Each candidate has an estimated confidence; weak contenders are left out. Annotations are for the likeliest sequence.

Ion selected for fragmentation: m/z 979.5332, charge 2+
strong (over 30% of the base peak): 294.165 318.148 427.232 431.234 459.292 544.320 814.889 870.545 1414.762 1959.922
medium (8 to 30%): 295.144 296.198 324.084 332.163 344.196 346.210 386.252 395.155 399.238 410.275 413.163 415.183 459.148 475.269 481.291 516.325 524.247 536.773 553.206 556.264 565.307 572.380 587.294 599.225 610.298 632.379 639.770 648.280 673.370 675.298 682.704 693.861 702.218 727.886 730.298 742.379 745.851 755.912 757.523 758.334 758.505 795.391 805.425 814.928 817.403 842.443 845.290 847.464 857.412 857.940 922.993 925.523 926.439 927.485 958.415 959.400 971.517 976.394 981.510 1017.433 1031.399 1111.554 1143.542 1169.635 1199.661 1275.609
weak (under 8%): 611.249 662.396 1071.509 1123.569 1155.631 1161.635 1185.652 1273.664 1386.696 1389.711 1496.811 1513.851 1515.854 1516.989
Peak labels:
- 346.21: y(3) +AQK
- 459.29: y(4) +L
- 572.38: y(5) +I
- 870.55: y(8) +NAI
- 1199.66: y(11) +DDV
- 1414.76: y(13) +NT
- 1513.85: y(14) +V
- 922.99: y(17)++ +LSM
- 544.32: b(5)
- 1386.70: b(13)
- 1496.81: y(14)-NH3
- 857.94: y(16)-NH3++
- 296.20: b(3)-H2O
- 427.23: b(4)-H2O
- 742.38: b(7)-NH3
- 857.41: b(8)-NH3
- 1071.51: b(10)-NH3
- 516.33: a(5)
- 318.15: int SMV
- 332.16: int LSM
- 431.23: int LSMV
Best hit: ILSMVNTDDVNAIILAQK
Conf.: 0.90
Modifications: none | Formula: C85H148N22O28S | Monoisotopic mass: 1957.0554 Da | Precursor error: -1.8 ppm | Intensity explained: 34% | Backbone bonds with an ion: 8 of 17 | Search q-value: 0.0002 | Source protein: KxDL motif-containing protein 1 (KXD1, Q9BQD3) | Position in protein: 15-32 | Taxon: Homo sapiens

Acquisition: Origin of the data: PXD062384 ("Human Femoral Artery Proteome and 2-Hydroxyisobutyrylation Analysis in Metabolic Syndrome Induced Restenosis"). Sample species: Homo sapiens. The proteins underwent trypsin digestion. The instrument in this experiment was timsTOF Pro. Processing: isotope clusters collapsed and converted to charge 1; other peaks left as measured.